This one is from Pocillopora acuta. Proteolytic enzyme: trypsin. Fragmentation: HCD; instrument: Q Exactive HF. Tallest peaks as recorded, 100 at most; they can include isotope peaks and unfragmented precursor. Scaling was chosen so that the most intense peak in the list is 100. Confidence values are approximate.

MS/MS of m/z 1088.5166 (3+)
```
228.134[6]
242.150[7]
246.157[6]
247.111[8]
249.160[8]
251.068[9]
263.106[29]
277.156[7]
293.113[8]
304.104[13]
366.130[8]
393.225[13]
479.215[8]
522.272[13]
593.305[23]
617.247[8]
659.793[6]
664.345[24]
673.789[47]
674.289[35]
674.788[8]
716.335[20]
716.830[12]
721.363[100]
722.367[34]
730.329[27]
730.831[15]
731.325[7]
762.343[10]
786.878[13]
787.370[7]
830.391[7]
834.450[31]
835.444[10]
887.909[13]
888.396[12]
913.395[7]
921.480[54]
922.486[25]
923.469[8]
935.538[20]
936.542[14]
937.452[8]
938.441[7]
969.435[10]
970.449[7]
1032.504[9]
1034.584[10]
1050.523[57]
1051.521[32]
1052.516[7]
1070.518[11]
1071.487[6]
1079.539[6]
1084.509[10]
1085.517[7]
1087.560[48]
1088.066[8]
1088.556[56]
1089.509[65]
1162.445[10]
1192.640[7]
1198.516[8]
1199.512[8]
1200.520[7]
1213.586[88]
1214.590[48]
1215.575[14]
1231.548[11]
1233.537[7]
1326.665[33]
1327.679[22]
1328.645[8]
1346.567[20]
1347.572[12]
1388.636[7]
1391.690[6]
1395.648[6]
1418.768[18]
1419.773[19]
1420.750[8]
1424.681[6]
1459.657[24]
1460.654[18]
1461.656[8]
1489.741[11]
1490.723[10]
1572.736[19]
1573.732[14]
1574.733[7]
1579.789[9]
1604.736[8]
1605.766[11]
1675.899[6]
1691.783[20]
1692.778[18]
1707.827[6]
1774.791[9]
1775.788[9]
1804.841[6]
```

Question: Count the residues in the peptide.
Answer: Number of residues: 29.

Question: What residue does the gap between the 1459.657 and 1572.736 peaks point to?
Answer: Measured gap 113.079 versus residue mass 113.084: a match to leucine or isoleucine (L/I).

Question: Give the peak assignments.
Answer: 246.157: y2 +AR, 393.225: y3 +F, 522.272: y4 +E, 593.305: y5 +A, 664.345: y6 +A, 721.363: y7 +G, 834.450: y8 +I, 921.480: y9 +S, 1050.523: y10 +E, 1213.586: y11 +Y, 1326.665: y12 +L, 1489.741: y13 +Y, 1691.783: y15 +SD, 242.150: b3 +LAG, 1084.509: b10, 1231.548: b11 +M(+15.99), 1346.567: b12 +D, 673.789: b12++, 1459.657: b13 +L, 730.329: b13++, 1572.736: b14 +L, 786.878: b14++, 830.391: b15++ +S, 1774.791: b16 +D, 887.909: b16++, 969.435: b17++ +Y, 1032.504: y10-H2O, 1395.648: b13-CH4SO, 249.160: internal YL-CO, 277.156: internal YL, 293.113: internal YE, 366.130: internal SDY, 479.215: internal LSDY, 674.289: b12++ isotope, 674.788: b12++ 2nd isotope, 722.367: y7 isotope, 730.831: b13++ isotope, 922.486: y9 isotope, 1051.521: y10 isotope, 1052.516: y10 2nd isotope, 1085.517: b10 isotope, 1214.590: y11 isotope, 1327.679: y12 isotope, 1347.572: b12 isotope, 1460.654: b13 isotope, 1461.656: b13 2nd isotope, 1573.732: b14 isotope, 1574.733: b14 2nd isotope, 1692.778: y15 isotope, 1775.788: b16 isotope

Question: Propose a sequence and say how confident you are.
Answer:
- LAGLENHSDFM(+15.99)DLLSDYLYESIGAAEFAR, 0.99

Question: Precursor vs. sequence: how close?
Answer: The error is +4.6 ppm relative to the theoretical m/z of 1088.5116.

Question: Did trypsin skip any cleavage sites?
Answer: There are none.

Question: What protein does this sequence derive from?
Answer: L-tyrosine decarboxylase (pdam_00012806, A0A3M6T825, Pocillopora damicornis), residues 275 to 303.

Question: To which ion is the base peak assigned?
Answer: The annotation at m/z 721.363 is y7, which stands for the last 7 residues (GAAEFAR), charge 1+.